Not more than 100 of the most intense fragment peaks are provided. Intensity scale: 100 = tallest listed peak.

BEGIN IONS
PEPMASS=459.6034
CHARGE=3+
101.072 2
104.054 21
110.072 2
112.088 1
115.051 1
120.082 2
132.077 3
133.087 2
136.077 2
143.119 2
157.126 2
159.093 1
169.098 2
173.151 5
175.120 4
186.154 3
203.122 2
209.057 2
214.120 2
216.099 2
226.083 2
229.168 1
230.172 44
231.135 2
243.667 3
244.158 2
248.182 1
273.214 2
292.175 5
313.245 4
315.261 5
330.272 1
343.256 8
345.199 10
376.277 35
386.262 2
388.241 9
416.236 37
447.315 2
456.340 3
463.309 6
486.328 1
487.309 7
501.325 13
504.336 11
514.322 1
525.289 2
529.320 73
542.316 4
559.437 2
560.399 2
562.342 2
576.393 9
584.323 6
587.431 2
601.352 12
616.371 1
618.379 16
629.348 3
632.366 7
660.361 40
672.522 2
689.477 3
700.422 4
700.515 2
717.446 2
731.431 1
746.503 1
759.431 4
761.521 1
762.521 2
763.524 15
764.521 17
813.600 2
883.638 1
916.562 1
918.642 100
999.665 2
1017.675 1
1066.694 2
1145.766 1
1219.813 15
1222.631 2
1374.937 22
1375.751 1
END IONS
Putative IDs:
  (+229.16)-DALMVNQK(+229.16) | high
Modified residues: a TMT 6/10/11-plex tag on the N-terminus and a TMT 6/10/11-plex tag on K8
Elemental formula: C54[13C]8H107N13[15N]2O17S
Mass error: -1.1 ppm
Share of listed intensity explained: 53%
From protein: Hypothetical lipoprotein (H16_B2304, Q0JYT8)
Order not shown by the fragments: none
Matched peaks: 376.28 = y1; 504.34 = y2; 618.38 = y3; 717.45 = y4; 345.20 = b1; 416.24 = b2; 529.32 = b3; 660.36 = b4; 759.43 = b5; 486.33 = y2-H2O; 487.31 = y2-NH3; 244.16 = y2-NH3++; 601.35 = y3-NH3; 700.42 = y4-NH3; 388.24 = a2; 501.33 = a3; 632.37 = a4; 731.43 = a5; 214.12 = int. VN; 101.07 = imm(Q); 104.05 = imm(M); 230.17 = tag ion

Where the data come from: Taxonomy: Cupriavidus necator H16. Sample details: strain: H16; material: cells. Proteolysis was carried out with trypsin. The instrument used was Q Exactive. These are deconvoluted peaks, so an ion of higher charge, the precursor included, can appear at its 1+ m/z.